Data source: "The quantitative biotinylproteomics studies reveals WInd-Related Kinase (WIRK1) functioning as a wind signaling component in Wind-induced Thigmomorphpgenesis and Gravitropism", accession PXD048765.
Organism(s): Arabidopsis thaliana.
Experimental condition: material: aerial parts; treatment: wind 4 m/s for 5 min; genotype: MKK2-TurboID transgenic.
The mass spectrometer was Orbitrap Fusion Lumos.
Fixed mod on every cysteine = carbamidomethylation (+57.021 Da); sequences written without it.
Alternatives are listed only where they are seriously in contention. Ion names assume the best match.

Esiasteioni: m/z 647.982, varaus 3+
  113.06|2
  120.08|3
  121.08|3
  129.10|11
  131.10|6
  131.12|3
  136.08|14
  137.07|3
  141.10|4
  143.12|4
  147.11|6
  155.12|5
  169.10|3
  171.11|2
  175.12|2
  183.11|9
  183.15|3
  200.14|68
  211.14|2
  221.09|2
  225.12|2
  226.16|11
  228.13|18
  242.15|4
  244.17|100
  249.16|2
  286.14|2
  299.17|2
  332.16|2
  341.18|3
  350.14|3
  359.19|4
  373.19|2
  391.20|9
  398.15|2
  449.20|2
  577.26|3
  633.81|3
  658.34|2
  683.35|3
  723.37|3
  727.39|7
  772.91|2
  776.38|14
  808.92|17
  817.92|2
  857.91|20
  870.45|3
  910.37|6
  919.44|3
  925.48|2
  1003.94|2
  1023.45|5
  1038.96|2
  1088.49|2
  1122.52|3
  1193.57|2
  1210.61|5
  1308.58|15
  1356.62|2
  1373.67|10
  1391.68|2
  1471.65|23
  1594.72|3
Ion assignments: y(1)-H2O 129.10, Y immonium 136.08, int. IG-CO 143.12, y(1) 147.11, int. IG 171.11, a(2) 200.14, int. YG 221.09, y(2)-H2O 226.16, b(2) 228.13, y(2) 244.17, int. GEV 286.14, y(3)-H2O 341.18, int. YGE 350.14, y(3) 359.19, b(3)-H2O 373.19, b(3) 391.20, int. YGEV 449.20, b(5) 577.26, y(11)++ 633.81, y(6) 658.34, y(12)++ 683.35, y(14)-H3PO4++ 727.39, y(14)++ 776.38, y(15)-H3PO4++ 808.92, y(15)++ 857.91
Peptide: NLYGEVIGTRT[Phospho]EAVDPK [low] or NLYGEVIGT[Phospho]RTEAVDPK [low]
Positional isomers that this scan does not fully resolve.
Taxon: Arabidopsis thaliana